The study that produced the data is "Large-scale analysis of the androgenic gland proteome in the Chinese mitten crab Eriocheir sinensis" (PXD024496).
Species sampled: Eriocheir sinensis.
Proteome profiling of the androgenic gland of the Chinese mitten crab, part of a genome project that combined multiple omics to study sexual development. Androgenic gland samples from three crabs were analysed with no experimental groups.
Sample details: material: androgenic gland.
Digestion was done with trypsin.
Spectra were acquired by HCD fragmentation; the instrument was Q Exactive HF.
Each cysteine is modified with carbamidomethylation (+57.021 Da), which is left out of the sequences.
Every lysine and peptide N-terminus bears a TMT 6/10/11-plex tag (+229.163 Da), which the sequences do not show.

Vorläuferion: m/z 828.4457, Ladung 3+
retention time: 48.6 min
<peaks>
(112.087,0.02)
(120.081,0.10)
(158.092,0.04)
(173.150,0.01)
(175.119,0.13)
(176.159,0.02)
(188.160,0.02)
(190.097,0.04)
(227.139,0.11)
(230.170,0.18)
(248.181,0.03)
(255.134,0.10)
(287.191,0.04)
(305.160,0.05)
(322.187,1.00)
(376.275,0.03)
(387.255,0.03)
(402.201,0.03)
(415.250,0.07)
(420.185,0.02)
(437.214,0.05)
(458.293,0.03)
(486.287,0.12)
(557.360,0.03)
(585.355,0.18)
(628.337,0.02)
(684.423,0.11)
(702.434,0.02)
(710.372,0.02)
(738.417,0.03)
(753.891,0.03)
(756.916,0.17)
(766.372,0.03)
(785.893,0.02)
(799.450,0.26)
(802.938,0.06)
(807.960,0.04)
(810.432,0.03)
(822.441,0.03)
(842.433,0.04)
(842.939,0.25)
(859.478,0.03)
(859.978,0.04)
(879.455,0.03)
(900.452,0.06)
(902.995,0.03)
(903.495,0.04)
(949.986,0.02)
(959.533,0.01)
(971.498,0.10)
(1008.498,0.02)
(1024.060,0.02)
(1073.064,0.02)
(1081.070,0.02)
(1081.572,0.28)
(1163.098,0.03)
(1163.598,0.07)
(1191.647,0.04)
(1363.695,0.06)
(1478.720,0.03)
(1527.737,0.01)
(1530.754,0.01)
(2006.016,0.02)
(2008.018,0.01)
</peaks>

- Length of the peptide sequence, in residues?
  18 residues long.

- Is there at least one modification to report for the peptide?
  Yes. To report: deamidation on N6.

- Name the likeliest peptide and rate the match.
  GQAVVN[Deamidated]GDFKEISLEDFR (confidence 99%)

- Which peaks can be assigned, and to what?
  imm R-NH3 112.09, imm F 120.08, y1-NH3+ 158.09, y1+ 175.12, whole tag 230.17, b1+ 287.19, y2-NH3+ 305.16, y2+ 322.19, a2+ 387.26, b2+ 415.25, y3-NH3+ 420.19, y3+ 437.21, a3+ 458.29, b3+ 486.29, a4+ 557.36, b4+ 585.36, b5+ 684.42, b10++ 738.42, y10++ 756.92, y6+ 766.37, b6+ 799.45, b11++ 802.94, p-H2O+++ 822.44, y12++ 842.94, b12++ 859.48, b12++ M+1 859.98, y7+ 879.46, y13++ 900.45, b13++ 903.00, b13++ M+1 903.50, y14++ 949.99, b14++ 959.53, b8+ 971.50, y8+ 1008.50, b15++ 1024.06, b16-NH3++ 1073.06, b16++ 1081.57